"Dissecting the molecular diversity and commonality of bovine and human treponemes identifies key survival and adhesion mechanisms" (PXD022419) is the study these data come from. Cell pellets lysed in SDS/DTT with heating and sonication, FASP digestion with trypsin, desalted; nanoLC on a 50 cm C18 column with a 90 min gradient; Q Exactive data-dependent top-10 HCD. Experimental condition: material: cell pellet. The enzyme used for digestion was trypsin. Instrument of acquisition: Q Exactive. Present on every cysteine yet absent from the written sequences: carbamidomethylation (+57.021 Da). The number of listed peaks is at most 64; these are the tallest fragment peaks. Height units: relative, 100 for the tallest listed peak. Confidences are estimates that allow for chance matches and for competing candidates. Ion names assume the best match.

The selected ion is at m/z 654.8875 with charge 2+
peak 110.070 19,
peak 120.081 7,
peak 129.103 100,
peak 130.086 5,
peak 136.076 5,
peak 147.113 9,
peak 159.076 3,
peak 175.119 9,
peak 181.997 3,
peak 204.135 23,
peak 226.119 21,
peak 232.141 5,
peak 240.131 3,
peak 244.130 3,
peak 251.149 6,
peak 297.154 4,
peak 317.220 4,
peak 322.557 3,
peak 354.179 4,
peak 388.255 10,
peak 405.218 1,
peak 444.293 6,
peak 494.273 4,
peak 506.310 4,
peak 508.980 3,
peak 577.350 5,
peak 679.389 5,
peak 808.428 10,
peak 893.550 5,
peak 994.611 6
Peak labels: imm H at 110.070 | y1-H2O at 129.103 | y1-NH3 at 130.086 | y1 at 147.113 | a2 at 159.076 | y2 at 204.135 | b3-H2O at 297.154 | y3 at 317.220 | y4 at 388.255 | b8 at 808.428 | y9 at 893.550 | y10 at 994.611
Suggested sequence: ADKTGVVHLAIGK
ID confidence: confident
Mods: none
Elemental formula: C58H101N17O17
Share of listed intensity explained: 67%
Bonds covered: 7 of 12
Protein match: Large ribosomal subunit protein uL1 (rplA, A0AA87NLR8)
Stretches of unproven order: A1-K3, G5-H8